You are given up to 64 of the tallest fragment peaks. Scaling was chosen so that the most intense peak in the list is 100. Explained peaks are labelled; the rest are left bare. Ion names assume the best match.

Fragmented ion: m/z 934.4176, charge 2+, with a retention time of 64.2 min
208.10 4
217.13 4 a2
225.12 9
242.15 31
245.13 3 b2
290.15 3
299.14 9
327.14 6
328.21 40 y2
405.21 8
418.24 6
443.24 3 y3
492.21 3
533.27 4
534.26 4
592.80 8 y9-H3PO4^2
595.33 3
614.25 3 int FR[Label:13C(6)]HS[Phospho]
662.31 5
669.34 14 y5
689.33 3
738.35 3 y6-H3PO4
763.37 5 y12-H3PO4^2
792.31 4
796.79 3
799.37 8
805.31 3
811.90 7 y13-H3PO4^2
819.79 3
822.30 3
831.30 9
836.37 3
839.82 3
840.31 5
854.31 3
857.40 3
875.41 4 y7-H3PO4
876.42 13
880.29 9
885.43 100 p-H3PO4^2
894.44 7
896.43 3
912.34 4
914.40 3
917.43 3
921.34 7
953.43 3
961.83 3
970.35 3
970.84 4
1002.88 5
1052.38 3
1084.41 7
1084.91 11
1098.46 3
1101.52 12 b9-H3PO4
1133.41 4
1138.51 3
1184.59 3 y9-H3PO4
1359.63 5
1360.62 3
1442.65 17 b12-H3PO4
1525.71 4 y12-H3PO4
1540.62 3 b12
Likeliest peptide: FPPEDFR[Label:13C(6)]HS[Phospho]PEDFR[Label:13C(6)]
ID confidence: firm
Mods: a heavy SILAC label on R7, phosphorylation on S9 and a heavy SILAC label on R14
Chemical formula: C69[13C]12H111N22O27P
Precursor mass error: +4.1 ppm
Matched intensity: 48%
Cleavages seen: 4 of 13
Source protein: RNA-binding protein 12B (RBM12B, Q8IXT5)
Precursor neutral mass: 1866.821 Da
Residues the ladder does not order: F1-P2, P3-S9, P10-E11, F13-R14

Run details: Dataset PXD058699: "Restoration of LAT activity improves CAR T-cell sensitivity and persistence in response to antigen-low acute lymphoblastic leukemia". Derived from Homo sapiens. The sample: strain: Jurkat (CD22BBz CAR clone) co-incubated with NALM6; material: cells; time: 15 min co-incubation; extract: phosphopeptides (TiO2 and Fe-NTA enrichment); fraction: high pH fraction 6. Cleavage enzyme: trypsin. Recorded with HCD fragmentation (instrument: Q Exactive HF-X).